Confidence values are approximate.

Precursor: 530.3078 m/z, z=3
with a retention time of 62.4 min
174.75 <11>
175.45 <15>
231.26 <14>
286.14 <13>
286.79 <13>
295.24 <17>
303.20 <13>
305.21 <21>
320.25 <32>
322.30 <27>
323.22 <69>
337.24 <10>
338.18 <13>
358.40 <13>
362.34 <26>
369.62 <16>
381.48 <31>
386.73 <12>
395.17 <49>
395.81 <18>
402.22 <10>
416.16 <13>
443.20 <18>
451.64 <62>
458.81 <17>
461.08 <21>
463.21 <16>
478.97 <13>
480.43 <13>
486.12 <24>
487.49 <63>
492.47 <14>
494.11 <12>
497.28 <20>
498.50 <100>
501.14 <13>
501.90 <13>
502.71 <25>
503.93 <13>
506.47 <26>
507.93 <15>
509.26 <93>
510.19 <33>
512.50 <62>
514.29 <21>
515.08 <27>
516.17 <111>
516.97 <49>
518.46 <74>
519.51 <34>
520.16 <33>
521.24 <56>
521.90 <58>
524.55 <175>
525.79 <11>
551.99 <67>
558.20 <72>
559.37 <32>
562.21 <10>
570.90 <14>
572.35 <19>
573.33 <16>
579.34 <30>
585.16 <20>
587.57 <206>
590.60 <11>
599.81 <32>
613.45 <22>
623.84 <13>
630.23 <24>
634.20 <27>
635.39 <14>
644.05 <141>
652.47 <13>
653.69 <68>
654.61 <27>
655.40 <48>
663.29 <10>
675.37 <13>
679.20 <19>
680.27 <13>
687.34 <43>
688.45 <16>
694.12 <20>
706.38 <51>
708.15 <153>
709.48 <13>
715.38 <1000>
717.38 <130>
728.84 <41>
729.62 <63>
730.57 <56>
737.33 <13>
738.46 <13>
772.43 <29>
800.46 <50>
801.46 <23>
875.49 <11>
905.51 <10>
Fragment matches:
516.17 b6^2+
524.55 precursor-18^3+
551.99 b7^2+
558.20 y5
559.37 y5 isotope
587.57 b8^2+
644.05 b9^2+
687.34 y6
688.45 y6 isotope
708.15 b10^2+
772.43 b4-17
800.46 y7
801.46 y7 isotope
Putative peptide: (tmtpro)-RQAELEAAIQR
Conf.: 99%
Molecular formula: C61[13C]7H118N20[15N]2O21 | Calculated monoisotopic mass: 1587.9017 Da | Precursor error: -0.1 ppm | Explained intensity: 25% | Cleavages seen: 7 of 10 | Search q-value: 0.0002 | Protein: Putative RNA polymerase II subunit B1 CTD phosphatase Rpap2 (Rpap2, Q8VC34) | Position in protein: 40-50 | Taxon: Mus musculus | Measured neutral mass: 1587.902 Da | Order not fixed by the main ion series: R1-E4

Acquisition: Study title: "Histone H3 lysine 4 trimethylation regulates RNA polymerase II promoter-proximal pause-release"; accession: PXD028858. The sample was prepared from Mus musculus. The study asks how acute loss of H3K4me3, induced by auxin-triggered degradation of the SET1/COMPASS subunit DPY30 in mouse embryonic stem cells, affects RNA polymerase II transcription. In this dataset the RNA polymerase II interactome is compared between DMSO-treated (0 h) and auxin-treated (8 h) DPY30-mAID cells, using RNA polymerase II and IgG immunoprecipitations quantified together by TMTpro multiplexing. Conditions of this sample: strain: E14 embryonic stem cells, DPY30-mAID; material: cells; extract: immunoprecipitate; mixed conditions: vehicle (DMSO) 0 h and auxin 8 h; anti-RNA polymerase II and IgG control pull-downs. Peptides were produced with trypsin as the protease. Setup: Orbitrap Fusion Lumos, CID. Low-resolution MS/MS; allow 0.5 m/z on fragment masses.